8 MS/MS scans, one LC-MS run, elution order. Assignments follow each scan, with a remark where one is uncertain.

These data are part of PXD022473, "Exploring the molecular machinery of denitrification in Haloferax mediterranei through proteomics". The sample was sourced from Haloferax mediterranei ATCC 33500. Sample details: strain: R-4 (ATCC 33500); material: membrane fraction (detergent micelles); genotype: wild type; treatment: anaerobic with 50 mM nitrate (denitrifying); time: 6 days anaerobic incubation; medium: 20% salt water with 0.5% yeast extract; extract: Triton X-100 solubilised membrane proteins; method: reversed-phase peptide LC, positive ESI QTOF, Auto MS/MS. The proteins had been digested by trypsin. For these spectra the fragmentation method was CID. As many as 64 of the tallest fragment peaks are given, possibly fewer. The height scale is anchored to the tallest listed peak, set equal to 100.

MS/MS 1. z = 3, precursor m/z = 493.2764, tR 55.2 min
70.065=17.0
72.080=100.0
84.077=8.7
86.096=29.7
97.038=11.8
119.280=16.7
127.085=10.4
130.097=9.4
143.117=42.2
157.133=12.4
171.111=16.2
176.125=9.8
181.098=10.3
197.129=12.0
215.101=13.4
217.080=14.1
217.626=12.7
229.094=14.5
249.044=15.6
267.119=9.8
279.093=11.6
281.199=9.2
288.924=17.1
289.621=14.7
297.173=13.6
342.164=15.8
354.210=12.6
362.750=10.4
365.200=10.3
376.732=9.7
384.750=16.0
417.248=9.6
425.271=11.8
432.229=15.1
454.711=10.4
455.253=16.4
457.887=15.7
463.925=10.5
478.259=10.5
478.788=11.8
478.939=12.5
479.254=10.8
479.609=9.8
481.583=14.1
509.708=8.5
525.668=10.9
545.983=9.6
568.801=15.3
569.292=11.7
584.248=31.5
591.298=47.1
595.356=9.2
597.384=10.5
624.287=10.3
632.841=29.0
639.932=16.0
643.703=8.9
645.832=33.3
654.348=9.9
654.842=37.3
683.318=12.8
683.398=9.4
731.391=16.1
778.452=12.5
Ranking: no reliable match
Observed mass: 1476.807 Da

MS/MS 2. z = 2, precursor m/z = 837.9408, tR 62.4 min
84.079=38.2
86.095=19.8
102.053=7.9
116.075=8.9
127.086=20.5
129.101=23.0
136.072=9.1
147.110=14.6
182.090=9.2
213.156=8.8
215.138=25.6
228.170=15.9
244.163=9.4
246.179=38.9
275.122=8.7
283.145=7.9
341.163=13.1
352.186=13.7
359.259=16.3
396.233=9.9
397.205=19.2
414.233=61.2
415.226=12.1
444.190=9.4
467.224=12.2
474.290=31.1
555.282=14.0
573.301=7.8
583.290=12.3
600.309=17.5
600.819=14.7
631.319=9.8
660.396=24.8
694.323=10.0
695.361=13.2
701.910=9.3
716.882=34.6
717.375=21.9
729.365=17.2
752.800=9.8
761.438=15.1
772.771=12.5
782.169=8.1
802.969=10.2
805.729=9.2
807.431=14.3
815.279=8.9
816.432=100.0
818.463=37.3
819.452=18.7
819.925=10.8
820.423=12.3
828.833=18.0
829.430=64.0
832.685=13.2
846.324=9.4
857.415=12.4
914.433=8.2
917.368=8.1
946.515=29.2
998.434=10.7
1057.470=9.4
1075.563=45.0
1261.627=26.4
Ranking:
* [Carbamyl]-LEKWEQGTSVDIVK, weak
* LEK[Carbamyl]WEQGTSVDIVK, very weak
Source protein: ABC transporter substrate-binding protein (dppA, I3R0P6)
Residues: 251-264
Observed mass: 1673.867 Da
Annotation, taking the likeliest candidate:
84.079=38.2 = imm K-NH3
86.095=19.8 = imm L/I
102.053=7.9 = unassigned
116.075=8.9 = unassigned
127.086=20.5 = unassigned
129.101=23.0 = a1+
136.072=9.1 = unassigned
147.110=14.6 = y1+
182.090=9.2 = unassigned
213.156=8.8 = unassigned
215.138=25.6 = unassigned
228.170=15.9 = y2-H2O+
244.163=9.4 = unassigned
246.179=38.9 = y2+
275.122=8.7 = unassigned
283.145=7.9 = unassigned
341.163=13.1 = unassigned
352.186=13.7 = unassigned
359.259=16.3 = y3+
396.233=9.9 = unassigned
397.205=19.2 = b3-NH3+
414.233=61.2 = b3+
415.226=12.1 = unassigned
444.190=9.4 = unassigned
467.224=12.2 = unassigned
474.290=31.1 = y4+
555.282=14.0 = unassigned
573.301=7.8 = unassigned
583.290=12.3 = b4-NH3+
600.309=17.5 = b4+
600.819=14.7 = unassigned
631.319=9.8 = y11++
660.396=24.8 = y6+
694.323=10.0 = unassigned
695.361=13.2 = y12++
701.910=9.3 = unassigned
716.882=34.6 = unassigned
717.375=21.9 = unassigned
729.365=17.2 = b5+
752.800=9.8 = unassigned
761.438=15.1 = y7+
772.771=12.5 = unassigned
782.169=8.1 = unassigned
802.969=10.2 = unassigned
805.729=9.2 = unassigned
807.431=14.3 = unassigned
815.279=8.9 = unassigned
816.432=100.0 = unassigned
818.463=37.3 = y8+
819.452=18.7 = unassigned
819.925=10.8 = unassigned
820.423=12.3 = unassigned
828.833=18.0 = unassigned
829.430=64.0 = precursor-NH3++
832.685=13.2 = unassigned
846.324=9.4 = unassigned
857.415=12.4 = b6+
914.433=8.2 = b7+
917.368=8.1 = unassigned
946.515=29.2 = y9+
998.434=10.7 = unassigned
1057.470=9.4 = unassigned
1075.563=45.0 = y10+
1261.627=26.4 = y11+

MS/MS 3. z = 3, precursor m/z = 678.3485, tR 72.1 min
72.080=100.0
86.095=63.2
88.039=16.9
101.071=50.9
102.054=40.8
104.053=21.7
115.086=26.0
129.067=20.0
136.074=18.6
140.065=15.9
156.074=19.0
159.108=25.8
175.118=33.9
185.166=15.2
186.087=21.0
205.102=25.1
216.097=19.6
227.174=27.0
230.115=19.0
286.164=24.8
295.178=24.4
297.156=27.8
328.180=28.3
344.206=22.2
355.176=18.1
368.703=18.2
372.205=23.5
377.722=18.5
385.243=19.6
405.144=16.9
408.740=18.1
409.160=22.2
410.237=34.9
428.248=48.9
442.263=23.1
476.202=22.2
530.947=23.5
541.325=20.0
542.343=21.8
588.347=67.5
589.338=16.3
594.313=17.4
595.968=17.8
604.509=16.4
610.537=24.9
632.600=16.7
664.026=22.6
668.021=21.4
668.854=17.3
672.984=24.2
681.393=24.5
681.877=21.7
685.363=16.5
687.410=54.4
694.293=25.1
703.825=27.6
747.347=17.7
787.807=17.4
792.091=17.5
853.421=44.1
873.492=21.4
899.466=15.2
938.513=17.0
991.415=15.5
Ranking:
* VSQLLSSMADEGQVEK[Carbamyl]LR, weak
Observed mass: 2032.024 Da
Annotation:
72.080=100.0 = imm V
86.095=63.2 = imm L/I
88.039=16.9 = imm D
101.071=50.9 = imm Q
102.054=40.8 = imm E
104.053=21.7 = imm M
115.086=26.0 = unassigned
129.067=20.0 = unassigned
136.074=18.6 = unassigned
140.065=15.9 = unassigned
156.074=19.0 = unassigned
159.108=25.8 = unassigned
175.118=33.9 = y1+
185.166=15.2 = unassigned
186.087=21.0 = unassigned
205.102=25.1 = unassigned
216.097=19.6 = unassigned
227.174=27.0 = unassigned
230.115=19.0 = unassigned
286.164=24.8 = y4-NH3++
295.178=24.4 = unassigned
297.156=27.8 = b3-H2O+
328.180=28.3 = unassigned
344.206=22.2 = y5++
355.176=18.1 = unassigned
368.703=18.2 = unassigned
372.205=23.5 = unassigned
377.722=18.5 = unassigned
385.243=19.6 = unassigned
405.144=16.9 = internal-SMAD
408.740=18.1 = unassigned
409.160=22.2 = unassigned
410.237=34.9 = b4-H2O+
428.248=48.9 = b4+
442.263=23.1 = internal-SQLL
476.202=22.2 = unassigned
530.947=23.5 = unassigned
541.325=20.0 = b5+
542.343=21.8 = unassigned
588.347=67.5 = y4+
589.338=16.3 = unassigned
594.313=17.4 = y10++
595.968=17.8 = unassigned
604.509=16.4 = unassigned
610.537=24.9 = unassigned
632.600=16.7 = unassigned
664.026=22.6 = unassigned
668.021=21.4 = unassigned
668.854=17.3 = unassigned
672.984=24.2 = unassigned
681.393=24.5 = unassigned
681.877=21.7 = unassigned
685.363=16.5 = unassigned
687.410=54.4 = y5+
694.293=25.1 = unassigned
703.825=27.6 = unassigned
747.347=17.7 = unassigned
787.807=17.4 = unassigned
792.091=17.5 = unassigned
853.421=44.1 = unassigned
873.492=21.4 = unassigned
899.466=15.2 = b9-H2O+
938.513=17.0 = unassigned
991.415=15.5 = unassigned

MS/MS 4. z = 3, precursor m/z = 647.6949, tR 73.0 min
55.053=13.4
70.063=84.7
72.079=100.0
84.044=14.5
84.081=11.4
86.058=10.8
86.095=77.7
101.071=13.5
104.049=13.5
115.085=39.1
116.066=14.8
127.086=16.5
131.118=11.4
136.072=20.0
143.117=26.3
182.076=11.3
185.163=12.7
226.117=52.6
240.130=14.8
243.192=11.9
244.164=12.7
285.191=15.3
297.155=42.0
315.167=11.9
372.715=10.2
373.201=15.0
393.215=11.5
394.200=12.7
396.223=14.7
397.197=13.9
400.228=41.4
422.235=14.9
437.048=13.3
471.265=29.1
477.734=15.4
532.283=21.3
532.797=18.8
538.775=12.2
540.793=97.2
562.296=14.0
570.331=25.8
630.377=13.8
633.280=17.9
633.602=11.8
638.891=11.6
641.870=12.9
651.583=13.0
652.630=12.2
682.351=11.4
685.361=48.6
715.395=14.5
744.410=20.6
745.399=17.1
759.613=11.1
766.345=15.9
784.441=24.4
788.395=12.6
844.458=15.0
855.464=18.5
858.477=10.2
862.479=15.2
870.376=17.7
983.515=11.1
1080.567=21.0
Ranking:
* LK[Carbamyl]YGGISVPQAVDVAPQR, moderate
* [Carbamyl]-LKYGGISVPQAVDVAPQR, very weak
Source protein: Small ribosomal subunit protein uS7 (rps7, I3R1G8)
Residues: 128-145
Observed mass: 1940.063 Da
Annotation, taking the likeliest candidate:
55.053=13.4 = unassigned
70.063=84.7 = imm P
72.079=100.0 = imm V
84.044=14.5 = imm Q-NH3
84.081=11.4 = unassigned
86.058=10.8 = unassigned
86.095=77.7 = imm L/I
101.071=13.5 = imm Q
104.049=13.5 = unassigned
115.085=39.1 = unassigned
116.066=14.8 = unassigned
127.086=16.5 = unassigned
131.118=11.4 = unassigned
136.072=20.0 = unassigned
143.117=26.3 = unassigned
182.076=11.3 = unassigned
185.163=12.7 = unassigned
226.117=52.6 = internal-PQ
240.130=14.8 = unassigned
243.192=11.9 = unassigned
244.164=12.7 = unassigned
285.191=15.3 = b2+
297.155=42.0 = internal-PQA
315.167=11.9 = internal-GGIS
372.715=10.2 = unassigned
373.201=15.0 = b7-NH3++
393.215=11.5 = unassigned
394.200=12.7 = unassigned
396.223=14.7 = internal-VPQA
397.197=13.9 = unassigned
400.228=41.4 = y3+
422.235=14.9 = b8-H2O++
437.048=13.3 = unassigned
471.265=29.1 = y4+
477.734=15.4 = unassigned
532.283=21.3 = y10-NH3++
532.797=18.8 = unassigned
538.775=12.2 = unassigned
540.793=97.2 = y10++
562.296=14.0 = b5+
570.331=25.8 = y5+
630.377=13.8 = unassigned
633.280=17.9 = unassigned
633.602=11.8 = unassigned
638.891=11.6 = unassigned
641.870=12.9 = unassigned
651.583=13.0 = unassigned
652.630=12.2 = unassigned
682.351=11.4 = unassigned
685.361=48.6 = y6+
715.395=14.5 = unassigned
744.410=20.6 = b7-H2O+
745.399=17.1 = b7-NH3+
759.613=11.1 = unassigned
766.345=15.9 = unassigned
784.441=24.4 = y7+
788.395=12.6 = unassigned
844.458=15.0 = b8-NH3+
855.464=18.5 = y8+
858.477=10.2 = unassigned
862.479=15.2 = unassigned
870.376=17.7 = unassigned
983.515=11.1 = y9+
1080.567=21.0 = y10+

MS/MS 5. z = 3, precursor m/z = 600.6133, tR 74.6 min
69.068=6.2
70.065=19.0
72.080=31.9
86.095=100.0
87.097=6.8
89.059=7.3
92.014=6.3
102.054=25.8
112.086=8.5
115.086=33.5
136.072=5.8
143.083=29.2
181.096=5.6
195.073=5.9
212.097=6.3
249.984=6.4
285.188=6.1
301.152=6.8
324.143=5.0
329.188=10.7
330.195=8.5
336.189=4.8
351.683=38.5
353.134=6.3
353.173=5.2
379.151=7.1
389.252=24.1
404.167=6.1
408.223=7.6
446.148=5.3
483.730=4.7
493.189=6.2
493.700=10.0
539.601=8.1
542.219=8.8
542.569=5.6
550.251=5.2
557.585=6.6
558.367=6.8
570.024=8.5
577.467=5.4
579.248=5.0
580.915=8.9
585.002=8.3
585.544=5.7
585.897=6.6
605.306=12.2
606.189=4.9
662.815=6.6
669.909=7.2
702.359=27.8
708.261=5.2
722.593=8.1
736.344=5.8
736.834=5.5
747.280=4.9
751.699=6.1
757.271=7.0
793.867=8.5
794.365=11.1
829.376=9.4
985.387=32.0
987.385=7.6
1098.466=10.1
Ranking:
* AAADAGYDVEIPFEPGR + a sodium ion in place of a proton (+21.982 Da) (site open), strong
Source protein: Catalase-peroxidase (perA, I3R5Q4)
Residues: 528-544
Observed mass: 1798.818 Da
Annotation:
69.068=6.2 = unassigned
70.065=19.0 = imm P
72.080=31.9 = imm V
86.095=100.0 = imm L/I
87.097=6.8 = imm L/I M+1
89.059=7.3 = unassigned
92.014=6.3 = unassigned
102.054=25.8 = imm E
112.086=8.5 = imm R-NH3
115.086=33.5 = a2+
136.072=5.8 = unassigned
143.083=29.2 = b2+
181.096=5.6 = unassigned
195.073=5.9 = unassigned
212.097=6.3 = unassigned
249.984=6.4 = unassigned
285.188=6.1 = unassigned
301.152=6.8 = unassigned
324.143=5.0 = unassigned
329.188=10.7 = y3+
330.195=8.5 = unassigned
336.189=4.8 = unassigned
351.683=38.5 = y6++
353.134=6.3 = unassigned
353.173=5.2 = unassigned
379.151=7.1 = unassigned
389.252=24.1 = unassigned
404.167=6.1 = unassigned
408.223=7.6 = y7++
446.148=5.3 = unassigned
483.730=4.7 = unassigned
493.189=6.2 = unassigned
493.700=10.0 = unassigned
539.601=8.1 = unassigned
542.219=8.8 = unassigned
542.569=5.6 = unassigned
550.251=5.2 = unassigned
557.585=6.6 = unassigned
558.367=6.8 = unassigned
570.024=8.5 = unassigned
577.467=5.4 = unassigned
579.248=5.0 = unassigned
580.915=8.9 = unassigned
585.002=8.3 = unassigned
585.544=5.7 = unassigned
585.897=6.6 = unassigned
605.306=12.2 = y5+
606.189=4.9 = unassigned
662.815=6.6 = unassigned
669.909=7.2 = unassigned
702.359=27.8 = y6+
708.261=5.2 = unassigned
722.593=8.1 = unassigned
736.344=5.8 = y13++
736.834=5.5 = unassigned
747.280=4.9 = unassigned
751.699=6.1 = unassigned
757.271=7.0 = b8+
793.867=8.5 = y14++
794.365=11.1 = y14++ M+1
829.376=9.4 = y15++
985.387=32.0 = b10+
987.385=7.6 = unassigned
1098.466=10.1 = b11+

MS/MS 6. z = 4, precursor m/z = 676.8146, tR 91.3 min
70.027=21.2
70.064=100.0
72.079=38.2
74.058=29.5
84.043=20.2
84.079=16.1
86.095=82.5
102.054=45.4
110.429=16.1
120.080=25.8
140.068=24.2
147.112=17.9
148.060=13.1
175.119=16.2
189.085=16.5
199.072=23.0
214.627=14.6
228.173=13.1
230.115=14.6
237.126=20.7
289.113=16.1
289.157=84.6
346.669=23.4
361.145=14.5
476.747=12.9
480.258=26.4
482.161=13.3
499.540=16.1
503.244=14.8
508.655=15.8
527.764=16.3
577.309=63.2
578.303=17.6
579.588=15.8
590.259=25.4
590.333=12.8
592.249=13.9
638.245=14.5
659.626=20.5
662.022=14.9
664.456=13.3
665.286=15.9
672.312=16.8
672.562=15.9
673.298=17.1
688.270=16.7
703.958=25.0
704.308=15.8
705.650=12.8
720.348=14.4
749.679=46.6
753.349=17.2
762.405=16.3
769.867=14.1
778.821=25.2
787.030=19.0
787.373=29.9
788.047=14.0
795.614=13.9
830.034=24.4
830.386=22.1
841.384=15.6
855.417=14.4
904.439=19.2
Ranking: not identified
Observed mass: 2703.229 Da

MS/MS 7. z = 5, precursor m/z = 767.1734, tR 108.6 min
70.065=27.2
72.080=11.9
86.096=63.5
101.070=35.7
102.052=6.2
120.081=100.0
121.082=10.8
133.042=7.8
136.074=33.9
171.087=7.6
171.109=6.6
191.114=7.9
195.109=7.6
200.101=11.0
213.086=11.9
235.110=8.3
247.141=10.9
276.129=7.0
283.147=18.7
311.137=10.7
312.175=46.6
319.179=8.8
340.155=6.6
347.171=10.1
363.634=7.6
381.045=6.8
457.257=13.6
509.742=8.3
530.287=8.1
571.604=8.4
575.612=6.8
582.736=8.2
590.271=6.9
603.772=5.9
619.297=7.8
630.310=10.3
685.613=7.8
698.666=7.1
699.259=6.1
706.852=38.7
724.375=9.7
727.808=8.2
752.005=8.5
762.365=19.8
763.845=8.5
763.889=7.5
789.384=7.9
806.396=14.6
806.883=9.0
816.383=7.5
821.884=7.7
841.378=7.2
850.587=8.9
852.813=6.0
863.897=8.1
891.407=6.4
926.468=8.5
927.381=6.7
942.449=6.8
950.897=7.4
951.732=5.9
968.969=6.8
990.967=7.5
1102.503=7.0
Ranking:
* YFDDLELLHTDYISFAQFAQPPEIHDSLPDHR isolated at M+2, weak
Observed mass: 3830.831 Da (M+2 peak)
Annotation:
70.065=27.2 = imm P
72.080=11.9 = unassigned
86.096=63.5 = imm L/I
101.070=35.7 = imm Q
102.052=6.2 = unassigned
120.081=100.0 = imm F
121.082=10.8 = imm F M+1
133.042=7.8 = unassigned
136.074=33.9 = imm Y
171.087=7.6 = unassigned
171.109=6.6 = unassigned
191.114=7.9 = unassigned
195.109=7.6 = unassigned
200.101=11.0 = internal-AQ
213.086=11.9 = internal-PD
235.110=8.3 = internal-SF
247.141=10.9 = unassigned
276.129=7.0 = unassigned
283.147=18.7 = a2+
311.137=10.7 = b2+
312.175=46.6 = y2+
319.179=8.8 = y5++
340.155=6.6 = unassigned
347.171=10.1 = internal-FAQ
363.634=7.6 = unassigned
381.045=6.8 = unassigned
457.257=13.6 = unassigned
509.742=8.3 = unassigned
530.287=8.1 = unassigned
571.604=8.4 = unassigned
575.612=6.8 = unassigned
582.736=8.2 = unassigned
590.271=6.9 = unassigned
603.772=5.9 = unassigned
619.297=7.8 = unassigned
630.310=10.3 = unassigned
685.613=7.8 = unassigned
698.666=7.1 = unassigned
699.259=6.1 = unassigned
706.852=38.7 = y12++
724.375=9.7 = y6+
727.808=8.2 = unassigned
752.005=8.5 = unassigned
762.365=19.8 = y13-NH3++
763.845=8.5 = unassigned
763.889=7.5 = unassigned
789.384=7.9 = unassigned
806.396=14.6 = y14++
806.883=9.0 = unassigned
816.383=7.5 = unassigned
821.884=7.7 = unassigned
841.378=7.2 = unassigned
850.587=8.9 = unassigned
852.813=6.0 = unassigned
863.897=8.1 = unassigned
891.407=6.4 = unassigned
926.468=8.5 = unassigned
927.381=6.7 = unassigned
942.449=6.8 = unassigned
950.897=7.4 = unassigned
951.732=5.9 = unassigned
968.969=6.8 = unassigned
990.967=7.5 = unassigned
1102.503=7.0 = unassigned

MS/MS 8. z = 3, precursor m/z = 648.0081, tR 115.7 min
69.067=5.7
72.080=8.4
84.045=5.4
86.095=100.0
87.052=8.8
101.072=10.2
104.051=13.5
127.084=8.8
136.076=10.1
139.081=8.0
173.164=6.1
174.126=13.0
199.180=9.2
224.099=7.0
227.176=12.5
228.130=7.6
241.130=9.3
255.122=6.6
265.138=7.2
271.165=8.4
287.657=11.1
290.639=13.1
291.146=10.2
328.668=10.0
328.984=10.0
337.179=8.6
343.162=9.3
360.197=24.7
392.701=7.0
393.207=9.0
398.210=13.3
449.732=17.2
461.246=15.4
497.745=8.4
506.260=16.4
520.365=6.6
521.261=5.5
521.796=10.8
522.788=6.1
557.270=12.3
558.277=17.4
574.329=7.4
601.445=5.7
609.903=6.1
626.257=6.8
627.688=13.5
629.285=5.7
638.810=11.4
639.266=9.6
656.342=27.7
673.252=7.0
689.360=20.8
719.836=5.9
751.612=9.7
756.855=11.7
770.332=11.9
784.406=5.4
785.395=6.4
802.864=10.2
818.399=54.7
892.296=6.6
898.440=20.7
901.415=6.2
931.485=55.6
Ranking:
* [Carbamyl]-DREIVQNILEDLTGQR, very weak
* [Carbamyl]-DRELVQNILEDLTGQR, very weak
Observed mass: 1941.002 Da
Annotation, taking the likeliest candidate:
69.067=5.7 = unassigned
72.080=8.4 = imm V
84.045=5.4 = imm E-H2O
86.095=100.0 = imm L/I
87.052=8.8 = unassigned
101.072=10.2 = imm Q
104.051=13.5 = unassigned
127.084=8.8 = unassigned
136.076=10.1 = unassigned
139.081=8.0 = unassigned
173.164=6.1 = unassigned
174.126=13.0 = unassigned
199.180=9.2 = internal-IL-CO
224.099=7.0 = unassigned
227.176=12.5 = internal-IL
228.130=7.6 = unassigned
241.130=9.3 = unassigned
255.122=6.6 = unassigned
265.138=7.2 = unassigned
271.165=8.4 = unassigned
287.657=11.1 = unassigned
290.639=13.1 = unassigned
291.146=10.2 = unassigned
328.668=10.0 = b5++
328.984=10.0 = unassigned
337.179=8.6 = unassigned
343.162=9.3 = unassigned
360.197=24.7 = y3+
392.701=7.0 = b6++
393.207=9.0 = unassigned
398.210=13.3 = unassigned
449.732=17.2 = unassigned
461.246=15.4 = y4+
497.745=8.4 = b8-NH3++
506.260=16.4 = b8++
520.365=6.6 = unassigned
521.261=5.5 = unassigned
521.796=10.8 = unassigned
522.788=6.1 = y9++
557.270=12.3 = b4+
558.277=17.4 = unassigned
574.329=7.4 = y5+
601.445=5.7 = unassigned
609.903=6.1 = unassigned
626.257=6.8 = unassigned
627.688=13.5 = unassigned
629.285=5.7 = unassigned
638.810=11.4 = unassigned
639.266=9.6 = unassigned
656.342=27.7 = b5+
673.252=7.0 = unassigned
689.360=20.8 = y6+
719.836=5.9 = unassigned
751.612=9.7 = unassigned
756.855=11.7 = unassigned
770.332=11.9 = unassigned
784.406=5.4 = b6+
785.395=6.4 = unassigned
802.864=10.2 = unassigned
818.399=54.7 = y7+
892.296=6.6 = unassigned
898.440=20.7 = b7+
901.415=6.2 = unassigned
931.485=55.6 = y8+